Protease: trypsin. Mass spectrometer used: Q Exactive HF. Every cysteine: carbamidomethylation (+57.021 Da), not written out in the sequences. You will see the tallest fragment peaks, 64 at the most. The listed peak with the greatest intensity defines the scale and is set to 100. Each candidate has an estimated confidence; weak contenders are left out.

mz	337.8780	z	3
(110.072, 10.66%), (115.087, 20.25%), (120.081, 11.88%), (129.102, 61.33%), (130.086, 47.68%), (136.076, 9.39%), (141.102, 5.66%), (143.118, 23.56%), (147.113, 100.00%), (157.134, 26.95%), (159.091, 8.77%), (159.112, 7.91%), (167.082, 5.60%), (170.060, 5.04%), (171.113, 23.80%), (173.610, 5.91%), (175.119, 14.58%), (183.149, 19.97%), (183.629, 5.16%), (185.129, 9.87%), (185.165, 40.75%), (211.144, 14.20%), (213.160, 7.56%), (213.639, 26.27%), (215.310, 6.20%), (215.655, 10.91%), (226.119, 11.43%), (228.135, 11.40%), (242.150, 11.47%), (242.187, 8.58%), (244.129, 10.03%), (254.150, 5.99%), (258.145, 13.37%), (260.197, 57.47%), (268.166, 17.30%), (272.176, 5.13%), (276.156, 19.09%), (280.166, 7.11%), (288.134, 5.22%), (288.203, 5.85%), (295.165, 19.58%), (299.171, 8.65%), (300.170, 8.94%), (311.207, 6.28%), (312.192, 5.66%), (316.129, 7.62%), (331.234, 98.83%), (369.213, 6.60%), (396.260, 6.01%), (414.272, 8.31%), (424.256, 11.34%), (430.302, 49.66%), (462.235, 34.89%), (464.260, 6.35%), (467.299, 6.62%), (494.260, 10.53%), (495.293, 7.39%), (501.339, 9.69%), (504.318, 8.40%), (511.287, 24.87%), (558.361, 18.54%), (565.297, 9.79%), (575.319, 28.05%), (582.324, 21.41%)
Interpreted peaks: 147.113 [y1] | 260.197 [y2] | 331.234 [y3] | 430.302 [y4] | 215.655 [y4 2+] | 501.339 [y5] | 558.361 [y6] | 244.129 [b2] | 511.287 [b5] | 582.324 [b6] | 129.102 [y1-H2O] | 130.086 [y1-NH3] | 242.187 [y2-H2O] | 226.119 [b2-H2O] | 494.260 [b5-NH3] | 565.297 [b6-NH3] | 424.256 [b9-H2O 2+] | 143.118 [internal LG-CO] | 157.134 [internal AL-CO] | 171.113 [internal LG] | 183.149 [internal PL-CO] | 185.129 [internal AL] | 211.144 [internal PL] | 228.135 [internal GAV] | 242.150 [internal LGA] | 268.166 [internal PLG] | 299.171 [internal GAVA] | 396.260 [internal KPLG]
Top candidate: DKPLGAVALK 99%
Modified residues: none
Monoisotopic mass: 1010.6124 Da
Bond coverage: 7 of 9
Taxon: Escherichia coli
Residues whose order the peaks leave open: D1-K2, P3-L4